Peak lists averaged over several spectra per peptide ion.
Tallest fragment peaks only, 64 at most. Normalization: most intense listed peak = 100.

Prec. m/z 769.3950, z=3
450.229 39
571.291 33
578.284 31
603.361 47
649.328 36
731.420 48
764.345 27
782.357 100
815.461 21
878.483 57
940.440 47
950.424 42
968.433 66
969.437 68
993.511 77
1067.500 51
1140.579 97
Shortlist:
* EPVAAQADWVVFDFQELITK (confidence 90%)
Formula: C108H160N24O32; Calculated mass: 2305.1630 Da; Explained intensity: 94%; Backbone bonds with an ion: 8 of 19
Annotated peaks:
- 450.23: b5-H2O
- 578.28: b6-H2O
- 603.36: y5
- 649.33: b7-H2O
- 731.42: y6
- 764.35: b8-H2O
- 782.36: b8
- 878.48: y7
- 940.44: a9
- 950.42: b9-H2O
- 968.43: b9
- 969.44: b9 M+1
- 993.51: y8
- 1067.50: b10
- 1140.58: y9

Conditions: The biological material was derived from Zea mays. Fragment ions were generated by CID.